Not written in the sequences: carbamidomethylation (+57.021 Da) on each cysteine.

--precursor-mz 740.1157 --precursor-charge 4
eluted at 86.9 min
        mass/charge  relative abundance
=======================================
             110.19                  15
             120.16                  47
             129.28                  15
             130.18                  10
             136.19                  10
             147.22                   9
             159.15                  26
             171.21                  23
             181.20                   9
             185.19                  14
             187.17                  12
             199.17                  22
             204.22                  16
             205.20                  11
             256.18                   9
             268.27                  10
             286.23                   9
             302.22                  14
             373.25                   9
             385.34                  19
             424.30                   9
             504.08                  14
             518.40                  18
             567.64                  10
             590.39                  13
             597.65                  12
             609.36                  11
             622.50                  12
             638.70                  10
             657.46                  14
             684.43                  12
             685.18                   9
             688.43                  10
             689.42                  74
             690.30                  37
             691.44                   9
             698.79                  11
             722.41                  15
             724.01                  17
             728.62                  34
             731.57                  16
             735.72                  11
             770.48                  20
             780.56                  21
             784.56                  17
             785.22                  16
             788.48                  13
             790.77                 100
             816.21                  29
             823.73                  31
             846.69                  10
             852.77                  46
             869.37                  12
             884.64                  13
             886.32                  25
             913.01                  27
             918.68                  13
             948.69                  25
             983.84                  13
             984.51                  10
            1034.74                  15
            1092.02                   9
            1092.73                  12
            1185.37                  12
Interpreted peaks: y1 +K = 147.22 | y2 +G = 204.22 | y4 +WQ = 518.40 | y6 +HD = 770.48 | y7 +V = 869.37 | y8^2 +H = 504.08 | y13^2 = 688.43 | y14^2 +A = 724.01 | y15^2 +I = 780.56 | y16^2 +A = 816.21 | y17^2 +H = 884.64 | y17^3 = 590.39 | y18^3 +G = 609.36 | y19^2 +A = 948.69 | y21^2 +TA = 1034.74 | y22^2 +D = 1092.02 | y22^3 = 728.62 | y23^2 +W = 1185.37 | y23^3 = 790.77 | y24^3 +V = 823.73 | y25^3 +S = 852.77 | b3 +FGP = 302.22 | y1-H2O = 129.28 | b4-H2O = 385.34 | b2-H2O or y2-NH3 = 187.17 | parent-H2O^4 = 735.72 | H immonium = 110.19 | F immonium = 120.16 | W immonium = 159.15
Assignment: FGPTSVWDTAAGHAIAVAAGAHVHDWQGK (confidence 99%)
Modified residues: none
Precursor error: -1.1 ppm
Matched intensity: 54%
Bond coverage: 19 of 28
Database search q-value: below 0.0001
Neutral mass: 2956.434 Da
Residues the ladder does not order: F1-P3, T9-A10, V17-A21, H24-D25, W26-Q27

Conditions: Recorded for this sample: organism: Salmonella enterica serovar Typhimurium; material: cells; medium: M9CA medium with glucose. The protease here was trypsin. Spectra from Orbitrap Fusion Lumos. Fragments were measured at unit resolution, so match them within 0.5 m/z.